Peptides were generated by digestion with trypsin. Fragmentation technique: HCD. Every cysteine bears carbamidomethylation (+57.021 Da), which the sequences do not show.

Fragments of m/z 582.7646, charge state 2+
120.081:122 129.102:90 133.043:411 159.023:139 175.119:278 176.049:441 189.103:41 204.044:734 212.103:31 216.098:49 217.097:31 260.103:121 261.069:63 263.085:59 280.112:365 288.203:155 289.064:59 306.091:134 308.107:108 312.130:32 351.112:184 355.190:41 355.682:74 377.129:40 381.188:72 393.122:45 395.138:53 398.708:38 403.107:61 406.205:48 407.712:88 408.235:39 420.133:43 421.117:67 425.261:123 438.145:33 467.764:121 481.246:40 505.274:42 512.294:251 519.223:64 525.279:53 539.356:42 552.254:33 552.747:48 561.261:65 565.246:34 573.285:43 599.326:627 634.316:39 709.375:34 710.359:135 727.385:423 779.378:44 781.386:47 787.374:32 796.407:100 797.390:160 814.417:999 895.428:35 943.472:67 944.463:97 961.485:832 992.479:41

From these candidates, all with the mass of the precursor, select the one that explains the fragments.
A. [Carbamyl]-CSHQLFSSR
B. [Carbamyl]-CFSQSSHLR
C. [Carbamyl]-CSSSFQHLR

B, which is [Carbamyl]-CFSQSSHLR.

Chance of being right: 99%
Fragment assignments:
mz,ion
175.119,y1
288.203,y2
425.261,y3
512.294,y4
599.326,y5
727.385,y6
814.417,y7
407.712,y7++
961.485,y8
481.246,y8++
204.044,b1
351.112,b2
438.145,b3
408.235,y3-NH3
709.375,y6-H2O
710.359,y6-NH3
355.190,y6-H2O++
355.682,y6-NH3++
796.407,y7-H2O
797.390,y7-NH3
398.708,y7-H2O++
943.472,y8-H2O
944.463,y8-NH3
420.133,b3-H2O
176.049,a1
216.098,SQ internal
312.130,SSH internal
120.081,Imm-F
133.043,Imm-C(cam)